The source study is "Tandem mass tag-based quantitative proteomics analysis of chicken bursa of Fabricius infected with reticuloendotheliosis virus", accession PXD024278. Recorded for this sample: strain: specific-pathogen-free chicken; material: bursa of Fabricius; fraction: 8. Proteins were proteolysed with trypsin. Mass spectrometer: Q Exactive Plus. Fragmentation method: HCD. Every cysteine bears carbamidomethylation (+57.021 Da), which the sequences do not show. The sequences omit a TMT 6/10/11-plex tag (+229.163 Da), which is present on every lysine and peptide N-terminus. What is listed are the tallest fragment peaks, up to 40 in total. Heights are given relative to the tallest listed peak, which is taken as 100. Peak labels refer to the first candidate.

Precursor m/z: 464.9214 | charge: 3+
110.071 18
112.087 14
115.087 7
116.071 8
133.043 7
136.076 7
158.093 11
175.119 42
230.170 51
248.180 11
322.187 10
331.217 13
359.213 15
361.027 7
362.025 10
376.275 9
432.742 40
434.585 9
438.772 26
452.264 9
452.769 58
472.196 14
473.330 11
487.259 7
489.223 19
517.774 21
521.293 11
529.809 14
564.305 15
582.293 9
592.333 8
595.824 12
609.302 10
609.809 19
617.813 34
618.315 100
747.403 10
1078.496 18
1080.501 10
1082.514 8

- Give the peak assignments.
  immonium R-NH3 112.09
immonium C(cam) 133.04
y1-NH3 158.09
y1 175.12
tag ion 230.17
a1 331.22
b1 359.21
b4 2+ 452.77
y4-NH3 472.20
y4 489.22
y7 2+ 517.77
b6-NH3 2+ 521.29
b6 2+ 529.81

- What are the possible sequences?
  EMGKPGCR
Chance of being right: 99%
Alternative assignments: -

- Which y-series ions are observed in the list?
  y1, y4 and y7.